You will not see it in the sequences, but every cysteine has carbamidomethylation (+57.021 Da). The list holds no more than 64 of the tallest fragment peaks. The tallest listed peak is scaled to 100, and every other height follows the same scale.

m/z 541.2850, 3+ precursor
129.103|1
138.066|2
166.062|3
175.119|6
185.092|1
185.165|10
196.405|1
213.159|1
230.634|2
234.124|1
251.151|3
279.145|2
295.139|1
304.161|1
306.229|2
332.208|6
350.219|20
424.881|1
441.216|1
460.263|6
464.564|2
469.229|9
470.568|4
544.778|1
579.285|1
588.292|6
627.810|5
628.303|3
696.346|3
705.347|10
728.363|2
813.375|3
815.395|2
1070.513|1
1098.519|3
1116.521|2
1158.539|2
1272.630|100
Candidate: VLHEAIDNVDQRGR
Probability: 60%
Not ruled out: other, probability 40%
Precursor neutral mass: 1620.833 Da
Annotated peaks: 175.119 (y1); 1272.630 (y11); 424.881 (y11^3+); 705.347 (y12^2+); 470.568 (y12^3+); 213.159 (b2); 350.219 (b3); 627.810 (y11-18^2+); 628.303 (y11-17^2+); 696.346 (y12-18^2+); 332.208 (b3-18); 544.778 (b10-18^2+); 185.165 (a2); 251.151 (internal LH)

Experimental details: Source organism: Sordaria macrospora. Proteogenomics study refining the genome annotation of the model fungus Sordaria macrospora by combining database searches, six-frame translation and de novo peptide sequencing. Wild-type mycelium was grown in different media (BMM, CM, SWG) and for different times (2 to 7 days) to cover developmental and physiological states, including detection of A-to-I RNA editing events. Sample details: strain: R19027 (wild type); genotype: wild type; genome: PRJNA391581; material: mycelium; time: 7 days; medium: BMM liquid medium; method: trypsin digestion, pH 8. The protease used was trypsin.